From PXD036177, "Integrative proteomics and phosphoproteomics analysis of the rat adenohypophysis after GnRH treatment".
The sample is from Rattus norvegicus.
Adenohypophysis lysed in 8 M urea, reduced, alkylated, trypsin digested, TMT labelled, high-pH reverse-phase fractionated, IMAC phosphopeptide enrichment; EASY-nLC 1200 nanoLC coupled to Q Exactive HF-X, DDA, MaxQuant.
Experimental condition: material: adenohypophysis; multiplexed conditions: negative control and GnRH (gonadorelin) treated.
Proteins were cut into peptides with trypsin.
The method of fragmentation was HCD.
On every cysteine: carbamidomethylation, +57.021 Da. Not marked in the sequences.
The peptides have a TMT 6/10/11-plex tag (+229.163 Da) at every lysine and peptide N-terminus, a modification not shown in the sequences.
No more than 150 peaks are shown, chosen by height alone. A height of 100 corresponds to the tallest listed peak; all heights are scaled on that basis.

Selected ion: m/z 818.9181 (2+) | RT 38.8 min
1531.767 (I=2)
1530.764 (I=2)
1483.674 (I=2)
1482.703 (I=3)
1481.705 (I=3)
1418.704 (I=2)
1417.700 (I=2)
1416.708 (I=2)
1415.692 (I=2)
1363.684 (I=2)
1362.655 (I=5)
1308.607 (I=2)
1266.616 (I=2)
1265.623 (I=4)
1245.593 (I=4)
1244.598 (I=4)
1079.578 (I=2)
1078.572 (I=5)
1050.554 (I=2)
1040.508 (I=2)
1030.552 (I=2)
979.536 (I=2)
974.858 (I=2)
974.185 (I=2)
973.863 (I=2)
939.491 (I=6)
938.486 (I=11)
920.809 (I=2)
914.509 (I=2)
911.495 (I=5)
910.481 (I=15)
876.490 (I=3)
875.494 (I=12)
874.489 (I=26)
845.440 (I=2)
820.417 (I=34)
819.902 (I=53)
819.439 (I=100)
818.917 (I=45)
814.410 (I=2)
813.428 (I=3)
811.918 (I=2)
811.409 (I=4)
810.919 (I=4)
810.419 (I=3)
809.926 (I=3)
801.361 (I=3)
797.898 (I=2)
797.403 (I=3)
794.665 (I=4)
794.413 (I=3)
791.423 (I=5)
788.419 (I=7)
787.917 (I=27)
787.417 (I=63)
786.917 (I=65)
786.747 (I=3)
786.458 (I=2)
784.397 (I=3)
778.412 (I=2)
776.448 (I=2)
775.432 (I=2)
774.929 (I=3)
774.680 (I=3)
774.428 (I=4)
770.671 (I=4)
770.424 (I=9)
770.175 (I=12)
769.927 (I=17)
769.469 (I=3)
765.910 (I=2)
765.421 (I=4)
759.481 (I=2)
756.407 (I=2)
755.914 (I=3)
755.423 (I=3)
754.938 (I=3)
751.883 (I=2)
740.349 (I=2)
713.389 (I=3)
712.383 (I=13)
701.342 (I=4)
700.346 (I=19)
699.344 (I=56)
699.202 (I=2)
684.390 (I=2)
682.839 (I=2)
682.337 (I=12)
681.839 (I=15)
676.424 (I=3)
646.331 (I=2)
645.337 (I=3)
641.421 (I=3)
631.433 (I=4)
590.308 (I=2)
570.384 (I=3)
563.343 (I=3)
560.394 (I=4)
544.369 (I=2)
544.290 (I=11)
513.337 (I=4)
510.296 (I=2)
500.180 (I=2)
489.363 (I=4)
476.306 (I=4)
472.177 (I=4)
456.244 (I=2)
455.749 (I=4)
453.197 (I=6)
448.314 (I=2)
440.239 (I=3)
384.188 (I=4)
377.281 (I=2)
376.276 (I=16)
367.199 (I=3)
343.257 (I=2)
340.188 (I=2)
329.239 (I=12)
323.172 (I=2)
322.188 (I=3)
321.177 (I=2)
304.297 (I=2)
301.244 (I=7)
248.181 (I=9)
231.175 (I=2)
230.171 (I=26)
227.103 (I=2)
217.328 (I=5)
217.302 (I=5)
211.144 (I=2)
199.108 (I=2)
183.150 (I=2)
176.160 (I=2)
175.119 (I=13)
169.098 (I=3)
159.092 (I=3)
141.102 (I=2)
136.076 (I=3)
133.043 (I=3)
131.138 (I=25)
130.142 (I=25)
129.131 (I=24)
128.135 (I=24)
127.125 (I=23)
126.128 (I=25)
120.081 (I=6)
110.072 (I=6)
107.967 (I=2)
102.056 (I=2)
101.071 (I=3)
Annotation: 175.12 is y1 +R; 699.34 is y6; 329.24 is b1 +V; 476.31 is b2 +F; 563.34 is b3 +S; 676.42 is b4 +L; 938.49 is b6 +M[Oxidation]D; 384.19 is y3-NH3; 1244.60 is y11-CH4SO; 874.49 is b6-CH4SO; 301.24 is a1; 448.31 is a2; 786.92 is parent-CH4SO++; 818.92 is parent++; 102.06 is imm. E; 120.08 is imm. F; 230.17 is cleaved tag; 126.13 is tag reporter; 127.13 is tag reporter; 128.14 is tag reporter; 129.13 is tag reporter; 130.14 is tag reporter; 131.14 is tag reporter; 231.18 is cleaved tag 13C; 700.35 is y6 13C; 701.34 is y6 13C2; 787.42 is parent-CH4SO++ 13C; 787.92 is parent-CH4SO++ 13C2; 788.42 is parent-CH4SO++ 13C3; 875.49 is b6-CH4SO 13C; 876.49 is b6-CH4SO 13C2; 939.49 is b6 13C; 1245.59 is y11-CH4SO 13C
Match: VFSLM[Oxidation]DPNSPER
P(correct): 0.95
Other possibilities: none in contention
Chemical formula: C68[13C]4H114N17[15N]O23S
Error: +5.3 ppm
Cleavages seen: 6 of 11
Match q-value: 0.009
Protein's organism: Rattus norvegicus
Measured neutral mass: 1635.822 Da
Stretches of unproven order: M5-D6, P7-E11